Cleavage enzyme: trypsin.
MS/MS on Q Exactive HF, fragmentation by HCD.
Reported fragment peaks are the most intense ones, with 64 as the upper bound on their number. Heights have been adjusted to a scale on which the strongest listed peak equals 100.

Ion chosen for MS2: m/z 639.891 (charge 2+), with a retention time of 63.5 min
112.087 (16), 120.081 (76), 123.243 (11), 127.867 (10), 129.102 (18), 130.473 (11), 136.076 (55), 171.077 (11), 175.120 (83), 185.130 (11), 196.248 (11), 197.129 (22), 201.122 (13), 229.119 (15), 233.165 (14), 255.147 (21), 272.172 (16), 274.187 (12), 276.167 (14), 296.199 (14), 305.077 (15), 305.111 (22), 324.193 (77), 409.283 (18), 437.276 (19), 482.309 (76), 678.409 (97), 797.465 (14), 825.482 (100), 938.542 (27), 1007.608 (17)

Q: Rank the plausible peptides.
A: (pyro)-QLVLFGRPLPR [0.99]

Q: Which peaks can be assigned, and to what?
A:
112.087 → immonium R-NH3
120.081 → immonium F
175.120 → y1
197.129 → a2
255.147 → y2-NH3
272.172 → y2
296.199 → a3
324.193 → b3
409.283 → a4
437.276 → b4
482.309 → y4
678.409 → y6-NH3
797.465 → b7
825.482 → y7-NH3
1007.608 → b9

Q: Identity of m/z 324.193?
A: Peak m/z 324.193 -> b3: the first 3 residues (QLV), charge 1+.

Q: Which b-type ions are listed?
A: b3, b4, b7 and b9.

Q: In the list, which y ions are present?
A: y1, y2 and y4.

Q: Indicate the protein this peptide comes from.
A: Uncharacterized protein (SMACR_07792, A0A8S8ZM22), residues 4 to 14.